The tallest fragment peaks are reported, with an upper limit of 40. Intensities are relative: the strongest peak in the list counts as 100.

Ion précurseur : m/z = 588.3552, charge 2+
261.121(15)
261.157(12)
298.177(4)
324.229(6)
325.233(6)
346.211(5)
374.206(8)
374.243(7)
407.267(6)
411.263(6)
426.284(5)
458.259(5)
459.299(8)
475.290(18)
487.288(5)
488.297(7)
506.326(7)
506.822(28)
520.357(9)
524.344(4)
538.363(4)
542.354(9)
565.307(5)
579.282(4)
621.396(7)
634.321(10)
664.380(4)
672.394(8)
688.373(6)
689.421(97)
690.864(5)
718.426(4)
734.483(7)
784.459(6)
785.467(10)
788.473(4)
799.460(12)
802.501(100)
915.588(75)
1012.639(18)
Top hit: YPLITLTINK
Confidence in the match: 0.99
Modified residues: none; Calculated mass: 1174.6962 Da; Precursor mass error: -0.3 ppm; Cleavages seen: 7 of 9; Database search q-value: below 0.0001; Residues whose order the peaks leave open: T5-L6, N9-K10
Peak assignments:
* 802.50 = y7
* 689.42 = y6
* 915.59 = y8
* 506.82 = y9++
* 475.29 = y4
* 1012.64 = y9
* 261.12 = b2
* 261.16 = y2
* 785.47 = y7-NH3
* 374.21 = b3
* 459.30 = a4
* 672.39 = y6-NH3
* 374.24 = y3
* 784.46 = b7-H2O
* 324.23 = internal-PLI
* 487.29 = b4
* 346.21 = a3
* 458.26 = y4-NH3
* 538.36 = internal-PLITL

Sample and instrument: This one is from Adineta vaga. Sample conditions: material: whole animal soluble protein extract. The peptides come from proteins digested with trypsin. Run on timsTOF Pro.